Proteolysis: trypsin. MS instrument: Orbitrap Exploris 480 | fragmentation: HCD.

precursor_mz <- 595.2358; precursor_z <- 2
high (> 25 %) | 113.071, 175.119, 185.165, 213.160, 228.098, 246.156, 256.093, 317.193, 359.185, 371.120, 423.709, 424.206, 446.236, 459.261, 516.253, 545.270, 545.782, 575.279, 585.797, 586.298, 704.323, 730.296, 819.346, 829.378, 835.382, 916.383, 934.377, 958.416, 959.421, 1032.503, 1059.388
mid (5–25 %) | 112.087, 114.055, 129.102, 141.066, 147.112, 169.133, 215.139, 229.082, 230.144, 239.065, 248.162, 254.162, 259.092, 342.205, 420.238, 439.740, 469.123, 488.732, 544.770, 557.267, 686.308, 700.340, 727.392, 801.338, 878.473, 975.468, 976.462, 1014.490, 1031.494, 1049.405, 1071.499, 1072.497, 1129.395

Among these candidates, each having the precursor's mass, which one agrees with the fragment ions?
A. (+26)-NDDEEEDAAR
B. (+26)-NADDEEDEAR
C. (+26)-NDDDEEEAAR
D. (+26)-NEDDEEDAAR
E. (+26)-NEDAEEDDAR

C fits best. b and y ions matched to peaks: 9 for A, 4 for B, 12 for C, 5 for D and 4 for E.

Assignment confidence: 0.90
Ion assignments: imm. R-NH3 = 112.09, a1 = 113.07, b1 = 141.07, y1 = 175.12, a2 = 228.10, b2-NH3 = 239.07, y2 = 246.16, b2 = 256.09, y3 = 317.19, b3 = 371.12, y4 = 446.24, b4-NH3 = 469.12, y5-H2O = 557.27, y5 = 575.28, y6-H2O = 686.31, y6 = 704.32, y7-H2O = 801.34, y7 = 819.35, y8 = 934.38, y9 = 1049.41